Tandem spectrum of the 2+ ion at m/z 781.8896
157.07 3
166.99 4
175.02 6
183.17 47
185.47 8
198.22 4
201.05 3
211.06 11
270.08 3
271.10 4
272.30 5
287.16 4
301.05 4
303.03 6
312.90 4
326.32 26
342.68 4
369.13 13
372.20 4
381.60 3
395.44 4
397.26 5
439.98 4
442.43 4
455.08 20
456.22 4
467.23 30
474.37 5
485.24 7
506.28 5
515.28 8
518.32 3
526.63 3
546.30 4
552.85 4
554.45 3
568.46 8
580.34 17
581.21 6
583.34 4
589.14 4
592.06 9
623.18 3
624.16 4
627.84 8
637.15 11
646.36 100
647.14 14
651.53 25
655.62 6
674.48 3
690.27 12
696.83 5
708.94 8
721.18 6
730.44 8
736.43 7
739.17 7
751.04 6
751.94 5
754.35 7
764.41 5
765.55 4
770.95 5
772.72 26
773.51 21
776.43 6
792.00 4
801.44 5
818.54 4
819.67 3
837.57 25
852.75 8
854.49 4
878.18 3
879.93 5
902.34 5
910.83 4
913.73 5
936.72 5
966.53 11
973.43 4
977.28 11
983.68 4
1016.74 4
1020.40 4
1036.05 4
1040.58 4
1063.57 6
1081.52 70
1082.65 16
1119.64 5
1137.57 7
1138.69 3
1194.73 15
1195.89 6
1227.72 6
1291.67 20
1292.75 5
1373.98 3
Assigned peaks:
* 467.23 = y3 +YER
* 580.34 = y4 +I
* 651.53 = y5 +A
* 837.57 = y7 +SV
* 966.53 = y8 +E
* 1081.52 = y9 +D
* 1194.73 = y10 +L
* 1291.67 = y11 +P
* 646.36 = y11²⁺
* 272.30 = b3 +GDV
* 369.13 = b4 +P
* 287.16 = y2-NH3
* 1063.57 = y9-H2O
* 772.72 = p-H2O²⁺
* 581.21 = y4 13C
* 1082.65 = y9 13C
* 1195.89 = y10 13C
* 1292.75 = y11 13C
Putative IDs:
* GDVPLDESVAIYER (secure)
Explained intensity: 43% | Cleavages seen: 8 of 13 | Taxon: Methylorubrum extorquens | Neutral mass: 1561.765 Da

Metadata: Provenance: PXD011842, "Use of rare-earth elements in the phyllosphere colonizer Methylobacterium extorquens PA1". Sample: Methylorubrum extorquens PA1. Recorded for this sample: strain: PA1; material: bacterial cells; setting: in planta (Arabidopsis thaliana phyllosphere). Proteolysis was carried out with trypsin. Mass spectrometer Orbitrap Fusion, fragmentation HCD. Fragment masses are of low resolution, good to about 0.5 m/z.